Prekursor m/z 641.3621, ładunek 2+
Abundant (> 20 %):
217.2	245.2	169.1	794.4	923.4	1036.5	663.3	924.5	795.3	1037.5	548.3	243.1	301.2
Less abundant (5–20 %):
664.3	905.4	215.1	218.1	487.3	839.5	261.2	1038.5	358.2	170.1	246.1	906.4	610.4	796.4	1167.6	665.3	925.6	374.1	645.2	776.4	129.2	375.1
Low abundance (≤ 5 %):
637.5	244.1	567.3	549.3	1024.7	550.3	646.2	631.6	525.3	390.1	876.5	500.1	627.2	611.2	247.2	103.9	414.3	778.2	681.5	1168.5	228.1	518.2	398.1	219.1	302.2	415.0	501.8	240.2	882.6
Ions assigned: 246.1 y2 +VK, 374.1 y3 +K, 487.3 y4 +I, 924.5 y8, 245.2 b2 +ED, 358.2 b3 +I, 1036.5 b9, 228.1 y2-H2O, 778.2 b7-NH3, 217.2 a2, 925.6 y8 13C
Suggested sequence: EDINSHVIKVK
Est. probability: 95%
PTMs: none
Formula: C56H96N16O18
Monoisotopic mass: 1280.7089 Da
Precursor error: +0.6 ppm
Intensity explained: 33%
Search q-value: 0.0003
Protein match: Coiled-coil domain-containing protein 186 (CCDC186, Q7Z3E2)
Position in protein: 383-393
Organism: Homo sapiens
Measured neutral mass: 1280.710 Da
Order not fixed by the main ion series: E1-D2, N4-V7, V10-K11

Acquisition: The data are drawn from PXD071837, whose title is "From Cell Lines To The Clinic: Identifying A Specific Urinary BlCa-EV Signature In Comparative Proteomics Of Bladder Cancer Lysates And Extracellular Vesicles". The analysed material came from Homo sapiens. The digest was prepared with trypsin. The instrument in this experiment was Orbitrap Eclipse; ions were fragmented by HCD. Fragments were measured at unit resolution, so match them within 0.5 m/z.